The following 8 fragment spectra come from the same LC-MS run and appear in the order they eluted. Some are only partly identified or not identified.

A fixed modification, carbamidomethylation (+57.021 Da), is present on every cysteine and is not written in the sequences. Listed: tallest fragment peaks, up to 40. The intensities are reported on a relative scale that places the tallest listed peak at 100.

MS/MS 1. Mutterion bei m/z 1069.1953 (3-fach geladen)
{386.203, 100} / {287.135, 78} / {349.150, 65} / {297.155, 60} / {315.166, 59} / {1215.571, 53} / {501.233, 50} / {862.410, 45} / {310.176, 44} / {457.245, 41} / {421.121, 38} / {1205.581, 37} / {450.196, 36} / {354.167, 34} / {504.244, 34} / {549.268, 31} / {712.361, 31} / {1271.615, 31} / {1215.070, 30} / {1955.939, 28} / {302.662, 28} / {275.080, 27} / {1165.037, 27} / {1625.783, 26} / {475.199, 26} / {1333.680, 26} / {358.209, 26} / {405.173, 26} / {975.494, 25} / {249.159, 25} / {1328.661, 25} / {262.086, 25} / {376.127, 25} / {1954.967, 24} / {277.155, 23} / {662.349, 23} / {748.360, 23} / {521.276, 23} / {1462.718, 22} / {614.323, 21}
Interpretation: VTNAYILTCNVSLEYEKTEINSGFFYK at M+2 - highly likely
Matched intensity: 75%
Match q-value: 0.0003
From protein: T complex protein 1 subunit zeta (EmuJ_000140900, A0A077RCZ4)
Ion assignments:
{386.203, 100} = b_4 / {287.135, 78} = int(TNA) / {349.150, 65} = int(NAY) / {297.155, 60} = b_3-H2O / {315.166, 59} = b_3 / {1215.571, 53} = y_20^2 isotope / {501.233, 50} = ? / {862.410, 45} = y_7 / {310.176, 44} = y_2 / {457.245, 41} = y_3 / {421.121, 38} = ? / {1205.581, 37} = y_10 / {450.196, 36} = int(TNAY) / {354.167, 34} = ? / {504.244, 34} = ? / {549.268, 31} = b_5 / {712.361, 31} = ? / {1271.615, 31} = y_21^2 / {1215.070, 30} = y_20^2 / {1955.939, 28} = ? / {302.662, 28} = y_4^2 / {275.080, 27} = int(CN) / {1165.037, 27} = ? / {1625.783, 26} = y_13 / {475.199, 26} = int(TCNV) / {1333.680, 26} = y_11 / {358.209, 26} = a_4 / {405.173, 26} = ? / {975.494, 25} = y_8 / {249.159, 25} = int(YI-CO) / {1328.661, 25} = ? / {262.086, 25} = int(TC) / {376.127, 25} = int(TCN) / {1954.967, 24} = ? / {277.155, 23} = int(YI) / {662.349, 23} = b_6 / {748.360, 23} = y_6 / {521.276, 23} = ? / {1462.718, 22} = y_12 / {614.323, 21} = ?

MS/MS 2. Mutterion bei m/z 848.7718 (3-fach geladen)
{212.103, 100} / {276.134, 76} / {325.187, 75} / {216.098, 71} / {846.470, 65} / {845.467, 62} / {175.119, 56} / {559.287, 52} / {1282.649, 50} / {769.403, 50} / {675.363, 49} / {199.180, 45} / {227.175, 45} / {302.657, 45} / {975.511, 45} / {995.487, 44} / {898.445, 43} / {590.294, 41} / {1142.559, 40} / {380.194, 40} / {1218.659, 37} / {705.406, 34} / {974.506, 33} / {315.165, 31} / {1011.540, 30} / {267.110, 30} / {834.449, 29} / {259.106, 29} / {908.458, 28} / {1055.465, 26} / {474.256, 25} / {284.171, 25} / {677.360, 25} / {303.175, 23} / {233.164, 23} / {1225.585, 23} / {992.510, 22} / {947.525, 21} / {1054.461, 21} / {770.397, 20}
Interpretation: FQTNVPNIYAIGDVIEGPM[Oxidation]LAHK at M+1 - highly likely
Matched intensity: 34%
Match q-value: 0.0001
From protein: Dihydrolipoyl dehydrogenase (EmuJ_000870200, A0A068Y997)
Ion assignments:
{212.103, 100} = ? / {276.134, 76} = b_2 / {325.187, 75} = int(PNI) / {216.098, 71} = ? / {846.470, 65} = ? / {845.467, 62} = ? / {175.119, 56} = ? / {559.287, 52} = int(PNIYA) / {1282.649, 50} = y_12 / {769.403, 50} = y_7 / {675.363, 49} = ? / {199.180, 45} = ? / {227.175, 45} = ? / {302.657, 45} = ? / {975.511, 45} = ? / {995.487, 44} = ? / {898.445, 43} = y_8 / {590.294, 41} = b_5 / {1142.559, 40} = ? / {380.194, 40} = ? / {1218.659, 37} = ? / {705.406, 34} = y_7-CH4SO / {974.506, 33} = ? / {315.165, 31} = int(TNV) / {1011.540, 30} = ? / {267.110, 30} = ? / {834.449, 29} = y_8-CH4SO / {259.106, 29} = b_2-NH3 / {908.458, 28} = ? / {1055.465, 26} = ? / {474.256, 25} = ? / {284.171, 25} = y_2 / {677.360, 25} = ? / {303.175, 23} = ? / {233.164, 23} = ? / {1225.585, 23} = ? / {992.510, 22} = ? / {947.525, 21} = y_9-CH4SO / {1054.461, 21} = ? / {770.397, 20} = ?

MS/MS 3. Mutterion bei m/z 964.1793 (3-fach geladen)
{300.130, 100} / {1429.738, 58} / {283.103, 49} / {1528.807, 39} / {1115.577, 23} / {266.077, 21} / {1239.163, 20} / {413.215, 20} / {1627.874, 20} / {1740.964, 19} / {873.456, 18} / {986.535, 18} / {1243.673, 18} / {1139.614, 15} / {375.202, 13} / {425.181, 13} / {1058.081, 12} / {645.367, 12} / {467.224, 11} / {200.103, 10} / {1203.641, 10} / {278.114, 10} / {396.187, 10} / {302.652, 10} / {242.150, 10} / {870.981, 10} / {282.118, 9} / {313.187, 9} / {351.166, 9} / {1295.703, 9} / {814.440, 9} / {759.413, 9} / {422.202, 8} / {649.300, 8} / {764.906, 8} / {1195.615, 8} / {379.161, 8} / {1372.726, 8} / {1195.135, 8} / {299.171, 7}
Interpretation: NGQLAQYNFILVVGEKELNNGTVNVR at M+1 - almost certain
Matched intensity: 90%
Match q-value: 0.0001
From protein: threonine--tRNA ligase (EmuJ_000375800, A0A068Y0I8)
Ion assignments:
{300.130, 100} = b_3 / {1429.738, 58} = y_13 / {283.103, 49} = b_3-NH3 / {1528.807, 39} = y_14 / {1115.577, 23} = y_10 / {266.077, 21} = ? / {1239.163, 20} = y_22^2 / {413.215, 20} = b_4 / {1627.874, 20} = y_15 / {1740.964, 19} = y_16 / {873.456, 18} = y_8 / {986.535, 18} = y_9 / {1243.673, 18} = y_11 / {1139.614, 15} = y_20^2 / {375.202, 13} = int(NFI) / {425.181, 13} = int(YNF) / {1058.081, 12} = y_19^2 / {645.367, 12} = y_6 / {467.224, 11} = b_5-NH3 / {200.103, 10} = int(AQ) / {1203.641, 10} = y_21^2 / {278.114, 10} = int(YN) / {396.187, 10} = b_4-NH3 / {302.652, 10} = ? / {242.150, 10} = int(QL) / {870.981, 10} = y_16^2 / {282.118, 9} = b_3-H2O / {313.187, 9} = int(QLA) / {351.166, 9} = ? / {1295.703, 9} = y_23^2 / {814.440, 9} = y_15^2 / {759.413, 9} = y_7 / {422.202, 8} = ? / {649.300, 8} = ? / {764.906, 8} = y_14^2 / {1195.615, 8} = ? / {379.161, 8} = ? / {1372.726, 8} = y_12 / {1195.135, 8} = y_21-NH3^2 / {299.171, 7} = int(GQL)

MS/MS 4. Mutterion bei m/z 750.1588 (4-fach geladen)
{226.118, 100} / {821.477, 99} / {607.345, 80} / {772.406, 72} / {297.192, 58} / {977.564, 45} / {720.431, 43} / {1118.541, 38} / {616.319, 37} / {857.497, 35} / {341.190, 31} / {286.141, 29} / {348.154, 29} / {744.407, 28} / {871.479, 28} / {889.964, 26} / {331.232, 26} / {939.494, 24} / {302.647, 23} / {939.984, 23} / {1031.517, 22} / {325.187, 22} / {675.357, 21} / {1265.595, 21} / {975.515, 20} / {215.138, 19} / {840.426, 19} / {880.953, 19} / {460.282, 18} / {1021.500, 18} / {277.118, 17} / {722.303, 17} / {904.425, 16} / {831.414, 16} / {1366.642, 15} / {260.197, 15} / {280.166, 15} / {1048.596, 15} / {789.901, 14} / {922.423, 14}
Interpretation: GKICLTALPSGEDHVTVVAAGVTLFEALK at M+1 - almost certain
Matched intensity: 49%
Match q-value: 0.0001
Ion assignments:
{226.118, 100} = ? / {821.477, 99} = y_7 / {607.345, 80} = y_5 / {772.406, 72} = ? / {297.192, 58} = ? / {977.564, 45} = y_9 / {720.431, 43} = y_6 / {1118.541, 38} = ? / {616.319, 37} = ? / {857.497, 35} = b_8 / {341.190, 31} = ? / {286.141, 29} = ? / {348.154, 29} = int(FEA) / {744.407, 28} = b_7 / {871.479, 28} = ? / {889.964, 26} = b_17^2 / {331.232, 26} = y_3 / {939.494, 24} = b_18^2 / {302.647, 23} = ? / {939.984, 23} = ? / {1031.517, 22} = ? / {325.187, 22} = ? / {675.357, 21} = y_26^4 / {1265.595, 21} = ? / {975.515, 20} = ? / {215.138, 19} = int(LT) / {840.426, 19} = b_16^2 / {880.953, 19} = b_17-H2O^2 / {460.282, 18} = y_4 / {1021.500, 18} = ? / {277.118, 17} = int(FE) / {722.303, 17} = ? / {904.425, 16} = ? / {831.414, 16} = b_16-H2O^2 / {1366.642, 15} = ? / {260.197, 15} = y_2 / {280.166, 15} = ? / {1048.596, 15} = y_10 / {789.901, 14} = b_15^2 / {922.423, 14} = ?

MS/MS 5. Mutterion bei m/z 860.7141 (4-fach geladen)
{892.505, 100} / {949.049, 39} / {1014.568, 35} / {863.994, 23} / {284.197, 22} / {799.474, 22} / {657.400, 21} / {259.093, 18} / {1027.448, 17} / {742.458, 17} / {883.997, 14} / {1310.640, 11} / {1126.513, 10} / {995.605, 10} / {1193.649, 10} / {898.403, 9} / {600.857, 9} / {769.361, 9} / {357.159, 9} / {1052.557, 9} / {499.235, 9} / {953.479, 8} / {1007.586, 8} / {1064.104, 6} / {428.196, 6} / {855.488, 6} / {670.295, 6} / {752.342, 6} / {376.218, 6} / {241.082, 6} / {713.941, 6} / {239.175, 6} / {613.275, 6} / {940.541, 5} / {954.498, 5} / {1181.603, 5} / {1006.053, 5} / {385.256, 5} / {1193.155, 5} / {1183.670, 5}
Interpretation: AIVPVCAANGVEEVMIGENGILSTPAVSTIIRR at M+3 - highly likely
Matched intensity: 84%
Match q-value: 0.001
From protein: phosphoglucomutase (alpha-D-glucose-1,6-bisphosphate-dependent) (EmuJ_000943900, A0A068YB15)
Ion assignments:
{892.505, 100} = y_17^2 / {949.049, 39} = y_18^2 / {1014.568, 35} = y_19^2 / {863.994, 23} = y_16^2 / {284.197, 22} = b_3 / {799.474, 22} = y_15^2 / {657.400, 21} = y_12^2 / {259.093, 18} = int(EE) / {1027.448, 17} = ? / {742.458, 17} = y_14^2 / {883.997, 14} = y_17-NH3^2 / {1310.640, 11} = b_13 / {1126.513, 10} = ? / {995.605, 10} = y_9-NH3 / {1193.649, 10} = y_22^2 isotope / {898.403, 9} = ? / {600.857, 9} = y_11^2 / {769.361, 9} = ? / {357.159, 9} = int(PVC) / {1052.557, 9} = b_11 / {499.235, 9} = int(PVCAA) / {953.479, 8} = b_10 / {1007.586, 8} = ? / {1064.104, 6} = y_20^2 / {428.196, 6} = int(PVCA) / {855.488, 6} = y_16-NH3^2 / {670.295, 6} = ? / {752.342, 6} = ? / {376.218, 6} = ? / {241.082, 6} = int(EE-H2O) / {713.941, 6} = y_13^2 / {239.175, 6} = ? / {613.275, 6} = int(PVCAAN) / {940.541, 5} = y_18-NH3^2 / {954.498, 5} = ? / {1181.603, 5} = b_12 / {1006.053, 5} = y_19-NH3^2 / {385.256, 5} = ? / {1193.155, 5} = y_22^2 / {1183.670, 5} = y_11-NH3

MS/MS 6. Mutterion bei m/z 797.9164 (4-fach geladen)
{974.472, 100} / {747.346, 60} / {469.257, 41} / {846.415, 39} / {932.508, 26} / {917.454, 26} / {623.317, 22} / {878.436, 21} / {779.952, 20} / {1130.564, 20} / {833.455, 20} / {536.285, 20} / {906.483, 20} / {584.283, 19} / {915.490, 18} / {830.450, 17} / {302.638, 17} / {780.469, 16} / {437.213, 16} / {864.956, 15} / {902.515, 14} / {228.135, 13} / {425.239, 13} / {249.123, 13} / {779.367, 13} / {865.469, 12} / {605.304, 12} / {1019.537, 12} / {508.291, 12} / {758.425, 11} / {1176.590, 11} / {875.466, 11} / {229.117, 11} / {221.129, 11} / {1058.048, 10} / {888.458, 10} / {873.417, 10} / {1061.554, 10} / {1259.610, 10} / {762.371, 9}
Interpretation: EGIHVSPLVEDKPLVDTVEGVGAVYDFFR at M+1 - almost certain
Matched intensity: 74%
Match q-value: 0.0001
From protein: long-chain-fatty-acid--CoA ligase (EmuJ_000457800, A0A068Y2K8)
Ion assignments:
{974.472, 100} = y_8 / {747.346, 60} = y_5 / {469.257, 41} = y_3 / {846.415, 39} = y_6 / {932.508, 26} = b_9 / {917.454, 26} = y_7 / {623.317, 22} = b_6 / {878.436, 21} = ? / {779.952, 20} = ? / {1130.564, 20} = y_10 / {833.455, 20} = b_8 / {536.285, 20} = b_5 / {906.483, 20} = b_17-H2O^2 / {584.283, 19} = y_4 / {915.490, 18} = b_17^2 / {830.450, 17} = ? / {302.638, 17} = ? / {780.469, 16} = ? / {437.213, 16} = b_4 / {864.956, 15} = b_16^2 / {902.515, 14} = ? / {228.135, 13} = int(VGA) / {425.239, 13} = int(PLVD) / {249.123, 13} = ? / {779.367, 13} = y_14-NH3^2 / {865.469, 12} = ? / {605.304, 12} = b_6-H2O / {1019.537, 12} = ? / {508.291, 12} = a_5 / {758.425, 11} = ? / {1176.590, 11} = b_11 / {875.466, 11} = ? / {229.117, 11} = int(VE) / {221.129, 11} = ? / {1058.048, 10} = b_20^2 / {888.458, 10} = ? / {873.417, 10} = ? / {1061.554, 10} = b_10 / {1259.610, 10} = y_11 / {762.371, 9} = ?

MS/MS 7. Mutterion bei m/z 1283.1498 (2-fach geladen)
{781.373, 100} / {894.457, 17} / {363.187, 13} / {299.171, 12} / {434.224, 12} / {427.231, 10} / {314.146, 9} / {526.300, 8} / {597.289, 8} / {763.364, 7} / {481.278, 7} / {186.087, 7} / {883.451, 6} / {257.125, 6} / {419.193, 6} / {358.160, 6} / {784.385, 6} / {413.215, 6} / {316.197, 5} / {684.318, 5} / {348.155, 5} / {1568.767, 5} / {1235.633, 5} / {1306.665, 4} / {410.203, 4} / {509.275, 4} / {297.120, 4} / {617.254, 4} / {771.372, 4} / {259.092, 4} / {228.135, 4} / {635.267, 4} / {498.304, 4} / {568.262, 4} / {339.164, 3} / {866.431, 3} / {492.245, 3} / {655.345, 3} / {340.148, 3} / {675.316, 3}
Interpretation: LGQQVEEVIDFANNLLPSYASEK at M+1 - almost certain
Matched intensity: 89%
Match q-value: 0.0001
From protein: Spectrin beta chain (EmuJ_000849000, A0A068YF82)
Ion assignments:
{781.373, 100} = y_7 / {894.457, 17} = y_8 / {363.187, 13} = y_3 / {299.171, 12} = b_3 / {434.224, 12} = y_4 / {427.231, 10} = b_4 / {314.146, 9} = int(GQQ) / {526.300, 8} = b_5 / {597.289, 8} = y_5 / {763.364, 7} = y_7-H2O / {481.278, 7} = ? / {186.087, 7} = int(GQ) / {883.451, 6} = b_8 / {257.125, 6} = int(QQ) / {419.193, 6} = int(PSYA) / {358.160, 6} = int(VEE) / {784.385, 6} = b_7 / {413.215, 6} = int(GQQV) / {316.197, 5} = ? / {684.318, 5} = y_6 / {348.155, 5} = int(PSY) / {1568.767, 5} = y_14 / {1235.633, 5} = y_11 / {1306.665, 4} = y_12 / {410.203, 4} = b_4-NH3 / {509.275, 4} = b_5-NH3 / {297.120, 4} = ? / {617.254, 4} = ? / {771.372, 4} = ? / {259.092, 4} = int(EE) / {228.135, 4} = int(QV) / {635.267, 4} = int(PSYASE) / {498.304, 4} = a_5 / {568.262, 4} = ? / {339.164, 3} = ? / {866.431, 3} = b_8-NH3 / {492.245, 3} = ? / {655.345, 3} = b_6 / {340.148, 3} = int(VEE-H2O) / {675.316, 3} = ?

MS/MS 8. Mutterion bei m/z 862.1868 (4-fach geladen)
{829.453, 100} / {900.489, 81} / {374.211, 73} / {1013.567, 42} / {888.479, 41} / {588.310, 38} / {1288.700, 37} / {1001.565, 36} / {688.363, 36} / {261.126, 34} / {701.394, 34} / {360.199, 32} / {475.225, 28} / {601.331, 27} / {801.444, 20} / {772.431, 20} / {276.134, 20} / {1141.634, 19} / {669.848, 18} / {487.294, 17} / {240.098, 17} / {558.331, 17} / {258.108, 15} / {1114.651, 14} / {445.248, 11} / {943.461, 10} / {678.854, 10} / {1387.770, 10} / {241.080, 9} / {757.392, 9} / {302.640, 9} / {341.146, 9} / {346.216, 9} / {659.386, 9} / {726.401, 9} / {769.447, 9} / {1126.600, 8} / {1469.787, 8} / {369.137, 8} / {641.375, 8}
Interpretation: M[Oxidation]LILATQQQEQEAGDGTN[Deamidated]LVFQLAGALLDNAR - about even; or M[Oxidation]LILATQQQ[Deamidated]EQEAGDGTNLVFQLAGALLDNAR - less likely; or M[Oxidation]LILATQQQEQ[Deamidated]EAGDGTNLVFQLAGALLDNAR - less likely; or M[Oxidation]LILATQQ[Deamidated]QEQEAGDGTNLVFQLAGALLDNAR - less likely
Ion assignments for the leading candidate:
{829.453, 100} = y_8 / {900.489, 81} = y_9 / {374.211, 73} = b_3 / {1013.567, 42} = y_10 / {888.479, 41} = ? / {588.310, 38} = y_5 / {1288.700, 37} = y_12 / {1001.565, 36} = ? / {688.363, 36} = ? / {261.126, 34} = b_2 / {701.394, 34} = y_6 / {360.199, 32} = y_3 / {475.225, 28} = y_4 / {601.331, 27} = ? / {801.444, 20} = ? / {772.431, 20} = y_7 / {276.134, 20} = int(FQ) / {1141.634, 19} = y_11 / {669.848, 18} = ? / {487.294, 17} = b_4 / {240.098, 17} = int(QE-H2O) / {558.331, 17} = b_5 / {258.108, 15} = int(QE) / {1114.651, 14} = ? / {445.248, 11} = ? / {943.461, 10} = ? / {678.854, 10} = ? / {1387.770, 10} = y_13 / {241.080, 9} = ? / {757.392, 9} = ? / {302.640, 9} = ? / {341.146, 9} = ? / {346.216, 9} = a_3 / {659.386, 9} = b_6 / {726.401, 9} = ? / {769.447, 9} = ? / {1126.600, 8} = ? / {1469.787, 8} = ? / {369.137, 8} = ? / {641.375, 8} = b_6-H2O

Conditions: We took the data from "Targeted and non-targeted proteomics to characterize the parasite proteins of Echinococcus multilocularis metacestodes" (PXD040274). Sample species: Echinococcus multilocularis. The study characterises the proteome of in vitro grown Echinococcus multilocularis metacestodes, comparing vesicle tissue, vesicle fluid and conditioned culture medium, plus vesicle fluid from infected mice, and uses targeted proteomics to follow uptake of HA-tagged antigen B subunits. Sample details: material: metacestode vesicle tissue; method: nanoLC C18, Q Exactive, data-dependent label-free. The enzyme used for digestion was trypsin. Fragment ions were generated by HCD.